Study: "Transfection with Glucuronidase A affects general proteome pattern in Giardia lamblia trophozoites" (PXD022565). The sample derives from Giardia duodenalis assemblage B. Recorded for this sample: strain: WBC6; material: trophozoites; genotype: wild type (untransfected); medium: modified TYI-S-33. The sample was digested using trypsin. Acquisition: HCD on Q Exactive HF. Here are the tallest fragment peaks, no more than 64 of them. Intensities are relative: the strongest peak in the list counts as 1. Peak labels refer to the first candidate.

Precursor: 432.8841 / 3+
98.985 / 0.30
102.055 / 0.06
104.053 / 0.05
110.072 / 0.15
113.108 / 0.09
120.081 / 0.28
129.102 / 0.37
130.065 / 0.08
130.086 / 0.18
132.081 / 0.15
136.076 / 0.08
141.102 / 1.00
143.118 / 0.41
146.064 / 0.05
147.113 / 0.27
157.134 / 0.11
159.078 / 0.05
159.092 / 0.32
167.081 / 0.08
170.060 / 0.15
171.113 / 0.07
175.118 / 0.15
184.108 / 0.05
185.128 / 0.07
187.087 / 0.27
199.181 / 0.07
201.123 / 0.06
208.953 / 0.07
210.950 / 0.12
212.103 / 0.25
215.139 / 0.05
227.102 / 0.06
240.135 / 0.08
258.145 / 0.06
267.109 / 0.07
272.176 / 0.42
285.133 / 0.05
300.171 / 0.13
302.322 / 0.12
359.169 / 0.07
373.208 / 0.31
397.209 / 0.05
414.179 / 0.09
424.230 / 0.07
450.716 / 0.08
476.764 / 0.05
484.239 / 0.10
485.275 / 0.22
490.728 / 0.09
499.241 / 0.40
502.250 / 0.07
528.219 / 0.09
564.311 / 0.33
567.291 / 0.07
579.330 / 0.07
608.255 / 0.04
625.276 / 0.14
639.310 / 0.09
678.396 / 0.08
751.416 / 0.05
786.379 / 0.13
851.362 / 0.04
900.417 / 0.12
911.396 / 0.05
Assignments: {"147.113": "y1 +K", "373.208": "y3 +PE", "502.250": "y4 +E", "639.310": "y5 +H", "786.379": "y6 +F", "900.417": "y7 +N", "450.716": "y7²⁺", "499.241": "y8²⁺ +P", "300.171": "b2 +LW", "129.102": "y1-H2O", "130.086": "y1-NH3", "258.145": "y2-H2O", "484.239": "y4-H2O", "490.728": "y8-NH3²⁺", "272.176": "a2", "359.169": "internal PNF", "414.179": "internal FHE", "528.219": "internal NFHE", "625.276": "internal PNFHE", "102.055": "imm E", "110.072": "imm H", "120.081": "imm F", "159.092": "imm W"}
ID: LWPNFHEPEK (confidence 0.98)
Chemical formula: C62H85N15O16
Theoretical neutral mass: 1295.6299 Da
Mass error: +0.5 ppm
Explained intensity: 43%
Cleavages seen: 7 of 9
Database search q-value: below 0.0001
Measured neutral mass: 1295.630 Da
Residues the ladder does not order: L1-W2, P8-E9